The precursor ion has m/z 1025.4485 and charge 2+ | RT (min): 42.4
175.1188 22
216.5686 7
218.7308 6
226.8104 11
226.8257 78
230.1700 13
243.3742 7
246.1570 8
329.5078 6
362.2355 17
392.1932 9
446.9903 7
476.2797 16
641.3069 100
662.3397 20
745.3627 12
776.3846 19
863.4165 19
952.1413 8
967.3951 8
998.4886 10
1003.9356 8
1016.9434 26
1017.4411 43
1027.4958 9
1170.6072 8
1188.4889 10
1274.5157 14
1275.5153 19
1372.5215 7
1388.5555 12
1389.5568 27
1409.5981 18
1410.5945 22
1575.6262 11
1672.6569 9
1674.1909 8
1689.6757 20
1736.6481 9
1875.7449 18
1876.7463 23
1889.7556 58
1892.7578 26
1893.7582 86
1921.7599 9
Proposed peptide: [+304.2071]-GNGENSYGGN[-17.0265]GDMTYAR - 70%
Fragment annotation:
641.3069  y5
1017.4411  parent-17^2+ 13C
1016.9434  parent-17^2+
1410.5945  b12 13C
175.1188  y1
662.3397  b4
776.3846  b5
863.4165  b6
1275.5153  y12 13C
1409.5981  b12
362.2355  b1
476.2797  b2
1274.5157  y12
1388.5555  y13
392.1932  y3-17
246.1570  y2
967.3951  y9

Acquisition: Enzyme: trypsin. Analysis was carried out on Orbitrap Fusion Lumos.